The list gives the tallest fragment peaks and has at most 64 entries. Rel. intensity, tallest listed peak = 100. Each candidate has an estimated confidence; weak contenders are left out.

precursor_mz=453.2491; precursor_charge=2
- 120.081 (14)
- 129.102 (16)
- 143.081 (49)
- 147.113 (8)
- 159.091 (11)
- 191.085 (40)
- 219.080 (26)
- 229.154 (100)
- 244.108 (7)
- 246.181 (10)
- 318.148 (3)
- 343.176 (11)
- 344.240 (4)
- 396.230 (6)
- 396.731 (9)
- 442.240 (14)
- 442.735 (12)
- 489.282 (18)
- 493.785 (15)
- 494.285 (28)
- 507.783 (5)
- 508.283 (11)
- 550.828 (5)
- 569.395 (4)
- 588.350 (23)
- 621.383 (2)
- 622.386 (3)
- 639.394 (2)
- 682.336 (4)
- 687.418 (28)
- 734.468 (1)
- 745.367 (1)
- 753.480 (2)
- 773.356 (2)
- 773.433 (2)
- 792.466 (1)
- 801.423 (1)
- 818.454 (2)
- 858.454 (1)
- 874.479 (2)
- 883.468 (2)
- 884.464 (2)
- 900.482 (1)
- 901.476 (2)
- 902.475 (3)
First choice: SMVVGWVK
Match confidence: confident
Runners-up: none in contention
Modifications: none; Error: -0.5 ppm; Intensity explained: 59%; Bond coverage: 6 of 7; Protein: DNA polymerase epsilon catalytic subunit A (POLE, Q07864); Neutral mass: 904.484 Da; Residues the ladder does not order: G5-W6
Fragment ions: {"y1-H2O": 129.102, "y1": 147.113, "immonium W": 159.091, "a2": 191.085, "b2": 219.080, "y2-NH3": 229.154, "internal-GW": 244.108, "y2": 246.181, "b3": 318.148, "internal-VGW": 343.176, "y4": 489.282, "y5": 588.350, "y6": 687.418, "y7": 818.454}

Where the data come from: Sample origin: Homo sapiens. Digestion of the proteins employed trypsin. These are HCD spectra.